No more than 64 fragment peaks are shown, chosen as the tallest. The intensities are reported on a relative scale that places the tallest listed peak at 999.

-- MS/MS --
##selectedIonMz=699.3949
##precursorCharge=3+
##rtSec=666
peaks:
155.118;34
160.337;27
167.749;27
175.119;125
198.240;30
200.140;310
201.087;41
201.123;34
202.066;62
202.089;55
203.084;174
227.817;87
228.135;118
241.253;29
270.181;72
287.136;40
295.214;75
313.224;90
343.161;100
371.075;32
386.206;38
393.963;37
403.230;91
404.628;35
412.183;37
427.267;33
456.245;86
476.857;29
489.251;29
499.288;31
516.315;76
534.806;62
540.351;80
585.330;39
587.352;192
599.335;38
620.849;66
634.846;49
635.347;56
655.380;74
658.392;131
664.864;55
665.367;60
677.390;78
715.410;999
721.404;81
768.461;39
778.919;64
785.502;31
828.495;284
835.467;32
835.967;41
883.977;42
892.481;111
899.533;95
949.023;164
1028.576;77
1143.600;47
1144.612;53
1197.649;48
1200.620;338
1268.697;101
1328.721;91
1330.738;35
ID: AKINLDLKGDEAIGAAIVER [99%]
PTMs: none | Monoisotopic mass: 2095.1637 Da | Precursor error: -0.4 ppm | Explained intensity: 81% | Bonds covered: 17 of 19 | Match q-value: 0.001 | From protein: Chaperonin GroEL (groL, A0A6C7ULF4) | Protein's organism: Campylobacter jejuni | Residues the ladder does not order: A1-K2, V18-E19
Ion assignments: 175.119: y1, 200.140: b2, 201.087: internal EA, 228.135: internal IN, 287.136: y2-NH3, 295.214: b3-H2O, 313.224: b3, 343.161: internal NLD, 386.206: y3-NH3, 403.230: y3, 427.267: b4, 456.245: internal INLD, 499.288: y4-NH3, 516.315: y4, 534.806: b10++, 540.351: b5, 587.352: y5, 634.846: b12++, 635.347: b12++ isotope, 655.380: b6, 658.392: y6, 664.864: y13++, 665.367: y13++ isotope, 715.410: y7, 721.404: y14++, 768.461: b7, 778.919: y15++, 828.495: y8, 835.467: y16++, 835.967: y16++ isotope, 883.977: y17-NH3++, 892.481: y17++, 899.533: y9, 949.023: y18++, 1028.576: y10, 1143.600: y11, 1144.612: y11 isotope, 1197.649: b11, 1200.620: y12, 1268.697: b12, 1328.721: y13

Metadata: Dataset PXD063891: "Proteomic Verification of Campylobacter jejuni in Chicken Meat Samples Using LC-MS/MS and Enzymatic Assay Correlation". Organism of origin: Campylobacter jejuni. Bacterial colonies isolated from retail chicken meat, screened with a chromogenic hippuricase assay for Campylobacter jejuni, were analysed by shotgun proteomics to verify species identity. Isolates with both positive and negative enzymatic results were included. For digestion, trypsin was used. The instrument used was Orbitrap Exploris 240.